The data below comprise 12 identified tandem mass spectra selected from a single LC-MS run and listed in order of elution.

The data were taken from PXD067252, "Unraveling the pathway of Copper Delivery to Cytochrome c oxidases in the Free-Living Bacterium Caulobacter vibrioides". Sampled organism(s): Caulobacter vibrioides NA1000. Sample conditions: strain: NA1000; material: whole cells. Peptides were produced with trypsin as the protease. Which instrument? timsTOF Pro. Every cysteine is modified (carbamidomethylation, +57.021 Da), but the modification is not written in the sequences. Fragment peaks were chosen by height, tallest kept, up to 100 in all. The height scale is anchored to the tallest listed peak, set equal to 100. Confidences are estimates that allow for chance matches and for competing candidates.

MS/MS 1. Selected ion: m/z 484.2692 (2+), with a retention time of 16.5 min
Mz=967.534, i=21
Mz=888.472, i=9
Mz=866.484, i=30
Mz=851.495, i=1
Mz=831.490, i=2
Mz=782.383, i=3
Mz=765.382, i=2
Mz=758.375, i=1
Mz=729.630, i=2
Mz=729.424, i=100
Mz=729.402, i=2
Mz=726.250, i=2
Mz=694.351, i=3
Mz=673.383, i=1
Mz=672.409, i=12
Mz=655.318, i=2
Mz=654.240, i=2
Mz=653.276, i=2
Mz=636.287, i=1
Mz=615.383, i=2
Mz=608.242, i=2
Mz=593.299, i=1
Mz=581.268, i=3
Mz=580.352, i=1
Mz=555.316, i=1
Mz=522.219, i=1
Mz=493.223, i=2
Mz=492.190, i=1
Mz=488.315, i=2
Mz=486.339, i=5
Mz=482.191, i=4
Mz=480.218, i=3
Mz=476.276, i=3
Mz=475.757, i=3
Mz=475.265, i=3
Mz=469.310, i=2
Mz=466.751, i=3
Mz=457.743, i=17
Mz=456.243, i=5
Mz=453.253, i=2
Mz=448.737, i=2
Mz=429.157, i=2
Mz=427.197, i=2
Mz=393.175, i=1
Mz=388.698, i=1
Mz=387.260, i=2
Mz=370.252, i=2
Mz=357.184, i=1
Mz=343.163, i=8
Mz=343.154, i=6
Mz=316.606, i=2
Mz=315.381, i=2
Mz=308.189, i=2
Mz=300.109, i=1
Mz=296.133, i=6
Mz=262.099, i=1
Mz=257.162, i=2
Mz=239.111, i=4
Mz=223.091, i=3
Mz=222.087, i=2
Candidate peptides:
1. THGGEVLVR (confidence 99%)
Molecular formula: C41H70N14O13 | Matched intensity: 66% | Cleavages seen: 7 of 8 | Source protein: LexA-related transcriptional repressor (CCNA_00080, A0A0H3C567) | Residues: 165-173
Annotated peaks: y4 (486.339), y5 (615.383), y5^2 (308.189), y6 (672.409), y7 (729.424), y8 (866.484), b2 (239.111), b3 (296.133), b5 (482.191), b6 (581.268), b7 (694.351), y2-17 (257.162), y4-17 (469.310), precursor-18^2 (475.265), precursor-17^2 (475.757), precursor (967.534), GGEV internal (343.163)

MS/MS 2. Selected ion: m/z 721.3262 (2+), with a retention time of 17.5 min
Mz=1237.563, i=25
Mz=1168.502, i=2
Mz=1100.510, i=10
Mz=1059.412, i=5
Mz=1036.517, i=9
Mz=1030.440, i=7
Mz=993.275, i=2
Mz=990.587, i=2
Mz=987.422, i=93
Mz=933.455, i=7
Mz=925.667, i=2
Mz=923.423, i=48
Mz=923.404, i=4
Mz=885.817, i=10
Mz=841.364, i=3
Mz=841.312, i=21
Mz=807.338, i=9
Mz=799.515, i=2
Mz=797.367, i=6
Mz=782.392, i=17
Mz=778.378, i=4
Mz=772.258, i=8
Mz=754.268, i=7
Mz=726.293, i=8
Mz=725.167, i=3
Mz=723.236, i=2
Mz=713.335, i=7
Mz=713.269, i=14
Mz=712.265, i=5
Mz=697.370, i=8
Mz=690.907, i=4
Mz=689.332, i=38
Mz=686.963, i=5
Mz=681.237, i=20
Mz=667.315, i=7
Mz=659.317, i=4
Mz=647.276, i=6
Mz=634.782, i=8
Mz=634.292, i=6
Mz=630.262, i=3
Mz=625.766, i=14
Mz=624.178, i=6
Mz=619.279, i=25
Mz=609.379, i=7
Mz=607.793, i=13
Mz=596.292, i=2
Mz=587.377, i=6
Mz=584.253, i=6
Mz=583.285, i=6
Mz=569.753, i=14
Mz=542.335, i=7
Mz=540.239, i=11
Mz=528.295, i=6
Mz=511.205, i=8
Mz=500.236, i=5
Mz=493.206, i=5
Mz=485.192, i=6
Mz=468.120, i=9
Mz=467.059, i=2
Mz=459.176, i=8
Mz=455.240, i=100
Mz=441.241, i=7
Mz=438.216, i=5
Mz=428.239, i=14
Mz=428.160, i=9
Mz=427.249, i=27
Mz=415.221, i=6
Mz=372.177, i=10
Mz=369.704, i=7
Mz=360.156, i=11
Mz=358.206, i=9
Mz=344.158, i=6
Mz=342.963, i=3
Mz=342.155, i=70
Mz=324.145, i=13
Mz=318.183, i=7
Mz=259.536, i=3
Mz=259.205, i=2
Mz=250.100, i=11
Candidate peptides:
1. FGHLPDQSM[Oxidation]HEK (confidence 90%)
Molecular formula: C62H92N18O20S | Matched intensity: 48% | Cleavages seen: 5 of 11 | Source protein: Isocitrate lyase (CCNA_01841, A0A0H3C983) | Residues: 114-125
Annotated peaks: y5 (647.276), y8 (987.422), y9 (1100.510), y10 (1237.563), y10^2 (619.279), b3 (342.155), b4 (455.240), b6 (667.315), y5-64 (583.285), y5-17 (630.262), y8-64 (923.423), b3-18 (324.145), precursor-64^2 (689.332), PDQSM[Oxidation]H internal (712.265)

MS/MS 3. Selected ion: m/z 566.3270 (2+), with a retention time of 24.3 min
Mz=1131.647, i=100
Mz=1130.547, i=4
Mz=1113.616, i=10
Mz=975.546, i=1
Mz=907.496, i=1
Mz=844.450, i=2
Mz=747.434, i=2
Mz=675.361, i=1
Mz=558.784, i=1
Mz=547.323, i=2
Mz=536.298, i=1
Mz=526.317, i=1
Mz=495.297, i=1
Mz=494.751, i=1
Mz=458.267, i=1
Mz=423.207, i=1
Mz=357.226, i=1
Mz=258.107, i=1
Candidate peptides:
1. RVESITASLR (confidence 90%)
Molecular formula: C47H86N16O16 | Matched intensity: 81% | Cleavages seen: 4 of 9 | Source protein: TetR-family transcriptional regulator (CCNA_03832, A0A0H3CE71) | Residues: 65-74
Annotated peaks: y5 (547.323), y7 (747.434), y9 (975.546), b8 (844.450), a3 (357.226), precursor (1131.647)

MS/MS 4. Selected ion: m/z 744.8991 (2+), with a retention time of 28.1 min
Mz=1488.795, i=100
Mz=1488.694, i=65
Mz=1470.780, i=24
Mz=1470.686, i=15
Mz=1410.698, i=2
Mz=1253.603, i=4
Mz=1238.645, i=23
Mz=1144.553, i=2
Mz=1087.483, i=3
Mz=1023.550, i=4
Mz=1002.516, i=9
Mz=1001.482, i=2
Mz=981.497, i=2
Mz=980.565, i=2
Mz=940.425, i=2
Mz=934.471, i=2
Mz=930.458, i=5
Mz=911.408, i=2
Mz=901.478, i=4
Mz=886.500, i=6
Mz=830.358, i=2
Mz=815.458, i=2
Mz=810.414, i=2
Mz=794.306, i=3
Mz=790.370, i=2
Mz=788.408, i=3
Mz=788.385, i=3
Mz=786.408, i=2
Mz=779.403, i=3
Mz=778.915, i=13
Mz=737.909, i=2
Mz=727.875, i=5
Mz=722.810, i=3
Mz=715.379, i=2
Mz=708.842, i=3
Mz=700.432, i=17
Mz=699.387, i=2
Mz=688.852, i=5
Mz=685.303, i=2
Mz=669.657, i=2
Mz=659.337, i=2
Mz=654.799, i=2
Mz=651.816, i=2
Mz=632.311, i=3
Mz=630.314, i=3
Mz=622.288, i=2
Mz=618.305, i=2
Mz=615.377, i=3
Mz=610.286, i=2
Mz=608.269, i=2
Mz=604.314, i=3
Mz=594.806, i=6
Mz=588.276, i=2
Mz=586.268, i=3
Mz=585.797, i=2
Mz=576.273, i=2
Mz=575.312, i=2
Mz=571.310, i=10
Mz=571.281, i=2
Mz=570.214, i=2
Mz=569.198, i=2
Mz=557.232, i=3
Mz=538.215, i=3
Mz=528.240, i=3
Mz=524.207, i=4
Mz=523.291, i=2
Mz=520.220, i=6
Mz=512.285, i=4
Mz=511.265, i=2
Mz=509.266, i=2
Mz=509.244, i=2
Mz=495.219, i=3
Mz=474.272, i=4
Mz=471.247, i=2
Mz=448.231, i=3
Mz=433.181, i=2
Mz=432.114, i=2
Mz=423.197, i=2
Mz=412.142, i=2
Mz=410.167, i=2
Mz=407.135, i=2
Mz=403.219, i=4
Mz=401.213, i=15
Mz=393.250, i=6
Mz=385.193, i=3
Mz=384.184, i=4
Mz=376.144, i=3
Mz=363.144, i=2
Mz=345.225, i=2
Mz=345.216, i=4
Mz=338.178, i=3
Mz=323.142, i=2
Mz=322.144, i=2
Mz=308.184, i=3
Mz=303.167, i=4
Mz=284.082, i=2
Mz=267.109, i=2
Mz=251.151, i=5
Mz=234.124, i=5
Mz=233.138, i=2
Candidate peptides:
1. LHSQHADLLEGIR (confidence 90%)
Molecular formula: C64H105N21O20 | Matched intensity: 33% | Cleavages seen: 8 of 12 | Source protein: ATP synthase subunit alpha (atpA, B8H5I2) | Residues: 473-485
Annotated peaks: y3 (345.225), y4 (474.272), y6 (700.432), y7 (815.458), y8 (886.500), y9 (1023.550), y9^2 (512.285), y11 (1238.645), b2 (251.151), b3 (338.178), b10 (1144.553), b2-18 (233.138), b4-18 (448.231), b5-17 (586.268), precursor (1488.795)

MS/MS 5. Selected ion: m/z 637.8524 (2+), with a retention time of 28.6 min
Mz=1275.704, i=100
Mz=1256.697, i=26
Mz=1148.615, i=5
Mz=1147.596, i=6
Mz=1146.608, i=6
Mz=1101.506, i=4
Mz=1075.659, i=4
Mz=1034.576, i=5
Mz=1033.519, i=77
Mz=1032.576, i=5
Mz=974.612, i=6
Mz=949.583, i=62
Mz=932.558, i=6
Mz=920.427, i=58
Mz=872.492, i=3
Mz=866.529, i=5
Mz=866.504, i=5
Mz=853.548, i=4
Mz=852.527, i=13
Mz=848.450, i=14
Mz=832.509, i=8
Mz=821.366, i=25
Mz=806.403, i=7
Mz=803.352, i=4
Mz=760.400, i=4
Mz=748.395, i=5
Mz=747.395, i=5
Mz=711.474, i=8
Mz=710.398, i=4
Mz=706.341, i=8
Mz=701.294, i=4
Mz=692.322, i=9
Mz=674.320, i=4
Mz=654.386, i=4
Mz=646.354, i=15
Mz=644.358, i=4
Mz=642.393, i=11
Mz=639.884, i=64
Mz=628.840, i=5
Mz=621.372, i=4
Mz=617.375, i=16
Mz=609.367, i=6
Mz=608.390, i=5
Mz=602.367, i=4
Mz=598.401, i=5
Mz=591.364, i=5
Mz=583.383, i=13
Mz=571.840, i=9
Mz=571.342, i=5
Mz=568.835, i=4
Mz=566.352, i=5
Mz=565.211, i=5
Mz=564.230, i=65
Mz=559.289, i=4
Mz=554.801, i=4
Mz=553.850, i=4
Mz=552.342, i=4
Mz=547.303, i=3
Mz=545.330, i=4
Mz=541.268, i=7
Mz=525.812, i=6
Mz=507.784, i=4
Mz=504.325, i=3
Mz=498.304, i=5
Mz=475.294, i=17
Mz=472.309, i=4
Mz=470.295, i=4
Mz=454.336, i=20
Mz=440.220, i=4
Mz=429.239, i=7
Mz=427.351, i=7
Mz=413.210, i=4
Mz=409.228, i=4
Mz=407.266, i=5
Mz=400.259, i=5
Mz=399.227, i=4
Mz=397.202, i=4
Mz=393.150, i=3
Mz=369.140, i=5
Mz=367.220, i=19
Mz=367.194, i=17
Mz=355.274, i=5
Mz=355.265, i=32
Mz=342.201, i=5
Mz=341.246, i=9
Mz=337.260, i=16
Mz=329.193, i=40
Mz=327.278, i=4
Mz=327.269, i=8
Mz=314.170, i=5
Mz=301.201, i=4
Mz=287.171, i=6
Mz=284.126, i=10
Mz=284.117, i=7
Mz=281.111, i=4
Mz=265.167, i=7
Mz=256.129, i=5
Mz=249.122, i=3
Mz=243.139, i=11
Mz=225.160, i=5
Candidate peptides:
1. LEAITTTQEIR (confidence 90%)
Molecular formula: C54H95N15O20 | Matched intensity: 6% | Cleavages seen: 5 of 10 | Source protein: AAA ATPase domain protein (CCNA_00580, A0A0H3C522) | Residues: 292-302
Annotated peaks: y5 (646.354), y6 (747.395), y7 (848.450), y9 (1032.576), b2 (243.139), b3 (314.170), y3-18 (399.227), y9-18^2 (507.784), precursor-18^2 (628.840)

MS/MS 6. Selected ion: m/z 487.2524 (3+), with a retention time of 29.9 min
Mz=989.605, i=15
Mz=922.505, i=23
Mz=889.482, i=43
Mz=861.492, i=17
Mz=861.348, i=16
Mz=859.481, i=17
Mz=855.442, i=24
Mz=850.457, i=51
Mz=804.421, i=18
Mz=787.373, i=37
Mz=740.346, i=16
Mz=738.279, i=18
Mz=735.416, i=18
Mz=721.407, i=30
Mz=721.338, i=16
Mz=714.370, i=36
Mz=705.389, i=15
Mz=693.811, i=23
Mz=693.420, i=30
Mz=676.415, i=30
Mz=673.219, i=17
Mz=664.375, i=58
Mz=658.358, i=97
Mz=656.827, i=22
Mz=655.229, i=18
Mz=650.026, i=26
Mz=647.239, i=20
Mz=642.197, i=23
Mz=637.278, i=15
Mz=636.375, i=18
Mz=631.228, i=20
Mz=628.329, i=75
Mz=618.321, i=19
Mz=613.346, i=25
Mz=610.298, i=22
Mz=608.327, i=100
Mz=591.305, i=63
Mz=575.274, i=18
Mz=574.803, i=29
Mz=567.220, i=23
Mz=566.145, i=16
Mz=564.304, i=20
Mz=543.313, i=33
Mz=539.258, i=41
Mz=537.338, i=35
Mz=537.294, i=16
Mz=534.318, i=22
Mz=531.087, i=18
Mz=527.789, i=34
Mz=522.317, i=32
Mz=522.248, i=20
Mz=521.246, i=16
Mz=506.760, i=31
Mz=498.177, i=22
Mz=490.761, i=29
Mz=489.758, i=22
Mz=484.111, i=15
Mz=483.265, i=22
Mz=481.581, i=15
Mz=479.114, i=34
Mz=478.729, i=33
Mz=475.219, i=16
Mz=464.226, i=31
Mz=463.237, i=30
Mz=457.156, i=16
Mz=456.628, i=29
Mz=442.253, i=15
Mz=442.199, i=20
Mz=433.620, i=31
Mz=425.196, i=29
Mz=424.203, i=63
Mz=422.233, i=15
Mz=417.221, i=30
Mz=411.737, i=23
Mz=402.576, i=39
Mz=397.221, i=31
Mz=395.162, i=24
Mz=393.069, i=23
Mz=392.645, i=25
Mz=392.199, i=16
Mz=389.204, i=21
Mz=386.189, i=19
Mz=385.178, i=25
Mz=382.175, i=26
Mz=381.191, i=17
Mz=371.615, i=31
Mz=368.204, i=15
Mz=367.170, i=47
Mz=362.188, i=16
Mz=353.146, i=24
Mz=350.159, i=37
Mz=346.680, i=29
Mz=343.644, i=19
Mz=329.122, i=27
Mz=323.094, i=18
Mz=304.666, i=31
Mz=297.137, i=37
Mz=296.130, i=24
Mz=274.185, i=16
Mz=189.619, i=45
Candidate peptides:
1. WPRPALEAPGHTGA (confidence 99%)
Molecular formula: C66H98N20O18 | Matched intensity: 25% | Cleavages seen: 7 of 13 | Source protein: histidine kinase (CCNA_00248, A0A0H3C350) | Residues: 453-466
Annotated peaks: y4 (385.178), y5 (442.199), y6 (539.258), y7 (610.298), b4 (537.294), b5 (608.327), b5^2 (304.666), b6 (721.407), b7 (850.457), y4-18 (367.170), y6-18 (521.246), y8-18 (721.338), y13-18^2 (628.329), b3-18 (422.233), b5-17 (591.305), b7-17^2 (417.221), a6 (693.420), precursor-17^3 (481.581), PRPALE internal (664.375)

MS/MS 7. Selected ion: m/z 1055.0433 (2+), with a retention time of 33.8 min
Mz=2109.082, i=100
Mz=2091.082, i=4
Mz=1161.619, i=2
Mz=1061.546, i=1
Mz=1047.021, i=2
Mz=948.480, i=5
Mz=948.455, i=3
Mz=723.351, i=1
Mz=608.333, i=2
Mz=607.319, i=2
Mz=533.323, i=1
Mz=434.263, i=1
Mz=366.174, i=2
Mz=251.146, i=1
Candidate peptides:
1. LHDLQDGAVVIDGQDVSTVK (confidence 90%)
Molecular formula: C90H149N25O33 | Matched intensity: 11% | Cleavages seen: 7 of 19 | Source protein: Multidrug resistance ABC transporter, ATP-binding and permease components (CCNA_03533, A0A0H3CF72) | Residues: 407-426
Annotated peaks: y4 (434.263), y5 (533.323), y9 (948.455), y10 (1061.546), b2 (251.146), b3 (366.174), b5 (607.319), b11 (1161.619)

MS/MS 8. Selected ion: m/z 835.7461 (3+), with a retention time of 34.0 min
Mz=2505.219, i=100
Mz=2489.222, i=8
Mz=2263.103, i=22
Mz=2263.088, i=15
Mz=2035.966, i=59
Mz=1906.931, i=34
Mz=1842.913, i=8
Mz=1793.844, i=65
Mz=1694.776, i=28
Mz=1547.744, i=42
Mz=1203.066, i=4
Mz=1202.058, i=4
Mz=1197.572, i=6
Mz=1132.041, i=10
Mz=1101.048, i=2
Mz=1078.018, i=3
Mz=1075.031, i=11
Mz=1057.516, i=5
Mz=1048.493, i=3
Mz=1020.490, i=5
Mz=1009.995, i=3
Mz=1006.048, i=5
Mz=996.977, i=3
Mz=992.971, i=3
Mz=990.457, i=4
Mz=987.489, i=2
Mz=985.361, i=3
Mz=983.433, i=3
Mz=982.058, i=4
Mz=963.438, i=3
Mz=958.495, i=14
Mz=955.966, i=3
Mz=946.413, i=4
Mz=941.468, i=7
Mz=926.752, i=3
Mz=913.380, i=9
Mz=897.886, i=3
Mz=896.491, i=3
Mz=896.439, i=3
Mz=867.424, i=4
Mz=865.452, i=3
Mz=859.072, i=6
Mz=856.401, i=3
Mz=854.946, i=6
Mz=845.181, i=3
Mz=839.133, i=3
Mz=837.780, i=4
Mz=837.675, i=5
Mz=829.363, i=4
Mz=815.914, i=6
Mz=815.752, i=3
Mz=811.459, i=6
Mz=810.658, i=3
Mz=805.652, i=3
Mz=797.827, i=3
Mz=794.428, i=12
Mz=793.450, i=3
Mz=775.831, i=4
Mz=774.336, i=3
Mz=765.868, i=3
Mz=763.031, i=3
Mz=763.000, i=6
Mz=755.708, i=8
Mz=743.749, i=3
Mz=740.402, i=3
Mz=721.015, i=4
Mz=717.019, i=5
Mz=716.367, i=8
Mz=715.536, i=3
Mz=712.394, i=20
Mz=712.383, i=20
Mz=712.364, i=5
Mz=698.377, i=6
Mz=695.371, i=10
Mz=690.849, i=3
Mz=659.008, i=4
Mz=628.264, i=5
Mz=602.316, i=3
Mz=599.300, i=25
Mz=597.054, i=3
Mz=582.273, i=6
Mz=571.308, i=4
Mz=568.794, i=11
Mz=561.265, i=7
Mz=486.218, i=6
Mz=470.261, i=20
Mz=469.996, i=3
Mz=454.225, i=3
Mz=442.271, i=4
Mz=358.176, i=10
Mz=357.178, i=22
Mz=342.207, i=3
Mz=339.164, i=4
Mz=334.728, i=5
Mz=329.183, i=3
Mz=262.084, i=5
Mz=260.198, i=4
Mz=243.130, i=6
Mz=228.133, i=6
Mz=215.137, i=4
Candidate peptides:
1. IENLEIVM[Oxidation]PAEDVPGGERPMHR (confidence 85%)
2. anything else (confidence 15%)
Molecular formula: C106H173N31O35S2 | Matched intensity: 63% | Cleavages seen: 7 of 21 | Source protein: Xaa-pro aminopeptidase (CCNA_01593, A0A0H3C8H0) | Residues: 525-546
Annotated peaks: y14 (1547.744), y15 (1694.776), y16 (1793.844), y17 (1906.931), y18 (2035.966), y19^2 (1075.031), y19^3 (717.019), y20 (2263.103), y20^2 (1132.041), b2 (243.130), b3 (357.178), b4 (470.261), b5 (599.300), b6 (712.383), b7 (811.459), b8 (958.495), y14-17^2 (765.868), b3-18 (339.164), b5-17 (582.273), b6-17 (695.371), b7-18 (793.450), b7-17 (794.428), b8-17 (941.468), a2 (215.137), a3 (329.183), a5 (571.308), precursor (2505.219), NL internal (228.133), ENLE internal (486.218)

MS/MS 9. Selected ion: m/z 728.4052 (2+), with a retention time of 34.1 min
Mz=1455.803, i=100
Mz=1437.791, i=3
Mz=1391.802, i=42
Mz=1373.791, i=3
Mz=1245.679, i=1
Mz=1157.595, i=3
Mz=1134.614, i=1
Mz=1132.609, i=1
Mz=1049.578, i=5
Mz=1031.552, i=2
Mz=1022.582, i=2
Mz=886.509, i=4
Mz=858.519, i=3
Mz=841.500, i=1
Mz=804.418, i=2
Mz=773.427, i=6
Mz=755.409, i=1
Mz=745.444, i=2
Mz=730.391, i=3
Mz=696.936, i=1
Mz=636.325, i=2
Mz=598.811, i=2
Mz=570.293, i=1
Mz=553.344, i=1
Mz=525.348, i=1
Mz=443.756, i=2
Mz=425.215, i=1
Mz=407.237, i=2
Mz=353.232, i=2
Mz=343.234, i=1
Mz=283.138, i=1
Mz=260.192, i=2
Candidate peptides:
1. RPVTVGYIYM[Oxidation]LK (confidence 90%)
Molecular formula: C68H110N16O17S | Matched intensity: 67% | Cleavages seen: 6 of 11 | Source protein: DNA-directed RNA polymerase subunit beta (rpoB, B8GZW7) | Residues: 1237-1248
Annotated peaks: y2 (260.192), y3 (407.237), y4 (570.293), b3 (353.232), b5 (553.344), b7 (773.427), b8 (886.509), b8^2 (443.756), b9 (1049.578), b10^2 (598.811), y3-64 (343.234), b7-18 (755.409), b9-18 (1031.552), b10-64 (1132.609), a5 (525.348), a8 (858.519), precursor (1455.803)

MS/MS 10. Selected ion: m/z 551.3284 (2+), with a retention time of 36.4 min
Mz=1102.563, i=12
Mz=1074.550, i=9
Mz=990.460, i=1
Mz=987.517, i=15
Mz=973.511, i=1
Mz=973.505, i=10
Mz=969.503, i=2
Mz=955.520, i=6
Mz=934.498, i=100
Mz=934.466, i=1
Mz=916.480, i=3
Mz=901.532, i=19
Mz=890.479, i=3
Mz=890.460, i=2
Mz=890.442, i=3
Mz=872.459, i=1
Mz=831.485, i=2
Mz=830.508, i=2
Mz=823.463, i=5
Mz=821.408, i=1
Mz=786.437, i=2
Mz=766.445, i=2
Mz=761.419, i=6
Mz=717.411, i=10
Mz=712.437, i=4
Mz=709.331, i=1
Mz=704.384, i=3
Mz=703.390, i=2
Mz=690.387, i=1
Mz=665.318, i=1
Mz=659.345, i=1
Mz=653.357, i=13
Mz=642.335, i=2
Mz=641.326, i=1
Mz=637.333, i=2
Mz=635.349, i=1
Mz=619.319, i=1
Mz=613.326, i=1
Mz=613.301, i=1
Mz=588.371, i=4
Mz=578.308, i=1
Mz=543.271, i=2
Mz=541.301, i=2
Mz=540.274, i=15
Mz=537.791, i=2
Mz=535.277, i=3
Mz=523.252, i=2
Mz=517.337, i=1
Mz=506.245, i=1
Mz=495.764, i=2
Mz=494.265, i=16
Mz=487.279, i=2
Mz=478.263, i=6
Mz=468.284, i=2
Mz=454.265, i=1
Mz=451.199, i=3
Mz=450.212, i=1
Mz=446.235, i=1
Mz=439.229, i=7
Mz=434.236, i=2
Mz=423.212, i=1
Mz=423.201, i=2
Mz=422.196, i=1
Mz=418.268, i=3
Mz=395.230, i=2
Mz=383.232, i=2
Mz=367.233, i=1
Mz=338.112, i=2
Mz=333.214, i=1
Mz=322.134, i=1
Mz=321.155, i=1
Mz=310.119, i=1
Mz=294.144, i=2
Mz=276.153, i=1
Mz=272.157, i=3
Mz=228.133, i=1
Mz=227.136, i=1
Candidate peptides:
1. SIALEAVGLTK (confidence 90%)
Molecular formula: C49H88N12O16 | Matched intensity: 12% | Cleavages seen: 6 of 10 | Source protein: ABC-type multidrug transport system, ATPase component (CCNA_01335, A0A0H3C936) | Residues: 2-12
Annotated peaks: y4 (418.268), y5 (517.337), y6 (588.371), y7 (717.411), y8 (830.508), y9 (901.532), b3 (272.157), b4-18 (367.233)
Likely also present: LPEALAMVEK, charge 2, m/z 550.80; its peaks: y2 (276.153), y6 (690.387), y7 (761.419), y8 (890.460), y9 (987.517)

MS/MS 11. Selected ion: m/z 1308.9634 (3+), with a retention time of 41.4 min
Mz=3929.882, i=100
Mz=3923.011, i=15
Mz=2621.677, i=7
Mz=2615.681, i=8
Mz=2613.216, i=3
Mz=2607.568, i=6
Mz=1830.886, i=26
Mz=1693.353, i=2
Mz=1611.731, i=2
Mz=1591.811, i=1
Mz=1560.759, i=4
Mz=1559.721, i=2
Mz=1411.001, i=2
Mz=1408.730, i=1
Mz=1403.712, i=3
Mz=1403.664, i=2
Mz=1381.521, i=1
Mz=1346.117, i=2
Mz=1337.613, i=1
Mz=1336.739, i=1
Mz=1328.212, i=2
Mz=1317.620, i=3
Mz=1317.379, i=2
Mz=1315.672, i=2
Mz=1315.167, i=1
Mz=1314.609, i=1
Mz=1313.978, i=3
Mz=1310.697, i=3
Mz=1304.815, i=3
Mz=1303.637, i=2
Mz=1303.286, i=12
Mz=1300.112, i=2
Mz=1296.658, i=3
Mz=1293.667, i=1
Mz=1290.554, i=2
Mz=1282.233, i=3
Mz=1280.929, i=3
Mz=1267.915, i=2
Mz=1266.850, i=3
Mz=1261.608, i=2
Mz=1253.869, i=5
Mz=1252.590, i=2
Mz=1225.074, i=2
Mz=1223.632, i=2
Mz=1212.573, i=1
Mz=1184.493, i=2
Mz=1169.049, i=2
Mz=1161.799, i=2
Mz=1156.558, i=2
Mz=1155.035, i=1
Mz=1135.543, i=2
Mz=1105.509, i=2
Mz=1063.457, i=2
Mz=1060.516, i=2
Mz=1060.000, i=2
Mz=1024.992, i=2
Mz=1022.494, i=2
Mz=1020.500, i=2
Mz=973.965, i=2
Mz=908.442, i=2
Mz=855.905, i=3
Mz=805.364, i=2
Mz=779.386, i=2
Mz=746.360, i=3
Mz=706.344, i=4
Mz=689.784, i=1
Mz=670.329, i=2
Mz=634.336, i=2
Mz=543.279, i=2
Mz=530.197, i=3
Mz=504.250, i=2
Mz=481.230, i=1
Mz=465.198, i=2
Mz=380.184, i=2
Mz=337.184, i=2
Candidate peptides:
1. SPGSLTYTTNVLGNPSAFATDPGWSGNLVSKPTSDEEK (confidence 90%)
Molecular formula: C171H262N44O62 | Matched intensity: 20% | Cleavages seen: 10 of 37 | Source protein: N-acetyl-glucosamine/N-acetyl-chitin oligosaccharide outer membrane transporter nagA (nagA, A0A0H3C6W8) | Residues: 421-458
Annotated peaks: y7 (805.364), y9 (1020.500), y13 (1403.712), y17 (1830.886), y25^2 (1317.620), y26^2 (1346.117), b6 (543.279), b7 (706.344), b9 (908.442), b10 (1022.494), b31^2 (1560.759), y26-17^2 (1337.613), precursor-17^3 (1303.286)

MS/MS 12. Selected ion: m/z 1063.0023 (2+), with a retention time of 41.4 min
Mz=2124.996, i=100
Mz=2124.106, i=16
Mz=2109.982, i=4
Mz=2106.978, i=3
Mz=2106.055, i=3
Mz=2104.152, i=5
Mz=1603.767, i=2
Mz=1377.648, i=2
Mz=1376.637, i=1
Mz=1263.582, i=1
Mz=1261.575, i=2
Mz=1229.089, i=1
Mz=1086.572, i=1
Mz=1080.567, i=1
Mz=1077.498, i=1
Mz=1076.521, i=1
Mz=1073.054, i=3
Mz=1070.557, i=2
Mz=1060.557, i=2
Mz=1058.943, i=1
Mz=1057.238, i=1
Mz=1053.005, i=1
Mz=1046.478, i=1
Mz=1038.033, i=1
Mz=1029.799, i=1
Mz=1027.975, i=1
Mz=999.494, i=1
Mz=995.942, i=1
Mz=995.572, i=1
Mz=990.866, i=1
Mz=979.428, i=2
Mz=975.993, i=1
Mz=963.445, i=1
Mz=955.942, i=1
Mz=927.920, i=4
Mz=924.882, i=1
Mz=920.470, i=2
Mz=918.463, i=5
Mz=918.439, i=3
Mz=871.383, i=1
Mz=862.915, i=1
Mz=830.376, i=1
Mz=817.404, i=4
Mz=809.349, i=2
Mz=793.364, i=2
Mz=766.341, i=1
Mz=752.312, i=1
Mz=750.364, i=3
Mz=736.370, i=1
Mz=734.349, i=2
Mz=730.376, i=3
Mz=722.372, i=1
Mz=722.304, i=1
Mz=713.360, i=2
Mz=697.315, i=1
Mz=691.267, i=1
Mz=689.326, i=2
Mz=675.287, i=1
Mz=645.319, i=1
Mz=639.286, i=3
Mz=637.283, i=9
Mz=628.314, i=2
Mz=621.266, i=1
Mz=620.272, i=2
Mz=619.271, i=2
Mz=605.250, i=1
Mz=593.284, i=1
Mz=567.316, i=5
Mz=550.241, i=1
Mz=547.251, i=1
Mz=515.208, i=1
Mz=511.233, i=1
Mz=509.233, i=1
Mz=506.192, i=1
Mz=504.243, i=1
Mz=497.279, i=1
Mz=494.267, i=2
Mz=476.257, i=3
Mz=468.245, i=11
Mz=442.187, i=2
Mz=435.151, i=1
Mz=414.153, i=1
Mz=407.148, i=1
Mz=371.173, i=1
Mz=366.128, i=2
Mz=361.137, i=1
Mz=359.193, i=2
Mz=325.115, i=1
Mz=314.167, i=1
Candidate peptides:
1. ISASYDLNDDLTSYVSFSK (confidence 99%)
Molecular formula: C94H141N21O35 | Matched intensity: 55% | Cleavages seen: 11 of 18 | Source protein: TonB-dependent receptor (CCNA_00338, A0A0H3C5N1) | Residues: 469-487
Annotated peaks: y4 (468.245), y5 (567.316), y6 (730.376), y7 (817.404), y8 (918.463), y11 (1261.575), y14 (1603.767), b4 (359.193), b6 (637.283), b7 (750.364), b9 (979.428), y6-17 (713.360), y14-18^2 (793.364), y16-18^2 (918.439), b5-18 (504.243), b6-18 (619.271), a7 (722.372), precursor (2124.996)